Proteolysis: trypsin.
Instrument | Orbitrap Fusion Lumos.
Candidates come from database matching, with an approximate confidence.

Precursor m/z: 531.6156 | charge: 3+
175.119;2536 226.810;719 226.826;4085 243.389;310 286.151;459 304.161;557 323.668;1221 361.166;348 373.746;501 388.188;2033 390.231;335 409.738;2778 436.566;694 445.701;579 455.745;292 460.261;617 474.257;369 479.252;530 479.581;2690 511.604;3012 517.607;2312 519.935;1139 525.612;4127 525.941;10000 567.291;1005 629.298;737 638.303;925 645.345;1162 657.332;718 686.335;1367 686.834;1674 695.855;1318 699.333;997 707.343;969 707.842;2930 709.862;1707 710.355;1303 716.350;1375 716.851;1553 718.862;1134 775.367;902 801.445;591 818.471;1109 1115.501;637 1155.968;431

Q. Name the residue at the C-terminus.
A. Arginine (R).

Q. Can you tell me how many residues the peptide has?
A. Residue count: 10.

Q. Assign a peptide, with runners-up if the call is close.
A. (+304.21)-RIEDEGERER - 0.99

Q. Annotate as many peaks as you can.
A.
- y1, 175.119
- y2-H2O, 286.151
- y2, 304.161
- y5^2+, 323.668
- y6^2+, 388.188
- b4^2+, 409.738
- y7^2+, 445.701
- y3, 460.261
- b5^2+, 474.257
- parent-H2O^3+, 525.612
- parent-NH3^3+, 525.941
- b7^2+, 567.291
- y5-NH3, 629.298
- b8^2+, 645.345
- b9^2+, 709.862
- y6, 775.367
- b4-NH3, 801.445
- b4, 818.471
- y9-NH3, 1115.501